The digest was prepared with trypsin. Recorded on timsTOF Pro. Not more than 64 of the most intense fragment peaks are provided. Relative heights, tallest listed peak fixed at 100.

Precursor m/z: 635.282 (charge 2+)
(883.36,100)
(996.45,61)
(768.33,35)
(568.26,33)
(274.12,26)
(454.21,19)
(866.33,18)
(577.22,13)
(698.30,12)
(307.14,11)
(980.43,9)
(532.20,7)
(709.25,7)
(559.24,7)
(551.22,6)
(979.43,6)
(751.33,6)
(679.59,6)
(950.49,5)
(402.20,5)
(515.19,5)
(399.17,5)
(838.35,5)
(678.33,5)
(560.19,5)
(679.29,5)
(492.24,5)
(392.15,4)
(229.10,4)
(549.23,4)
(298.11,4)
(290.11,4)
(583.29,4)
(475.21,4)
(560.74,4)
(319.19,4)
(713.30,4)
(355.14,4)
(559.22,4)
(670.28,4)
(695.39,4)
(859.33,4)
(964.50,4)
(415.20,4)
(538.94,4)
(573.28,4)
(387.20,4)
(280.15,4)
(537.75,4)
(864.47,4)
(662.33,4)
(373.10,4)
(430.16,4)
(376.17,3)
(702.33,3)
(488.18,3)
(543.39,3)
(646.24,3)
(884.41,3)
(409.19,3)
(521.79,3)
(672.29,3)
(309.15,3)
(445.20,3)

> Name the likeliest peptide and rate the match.
1. SWIDAENFC(cam)K (confidence 99%)

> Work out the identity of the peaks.
b2 = 274.12, y2-17 = 290.11, y2 = 307.14, b3 = 387.20, internal-WID = 415.20, y3 = 454.21, y4-17 = 551.22, y4 = 568.26, y5-18 = 679.29, y6 = 768.33, y7-17 = 866.33, y7 = 883.36, y8-17 = 979.43, y8 = 996.45

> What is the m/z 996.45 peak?
Ion: y8. m/z: 996.45. Corresponds to the last 8 residues (IDAENFCK), charge 1+.

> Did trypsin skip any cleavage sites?
Missed sites: 0.

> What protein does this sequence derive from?
C-type lectin domain-containing protein (LOC116046618, A0A8C9ZB24, Sander lucioperca), residues 66 to 75 (other genes whose proteins hold it: 1).

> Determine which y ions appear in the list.
y2, y3, y4, y6, y7 and y8.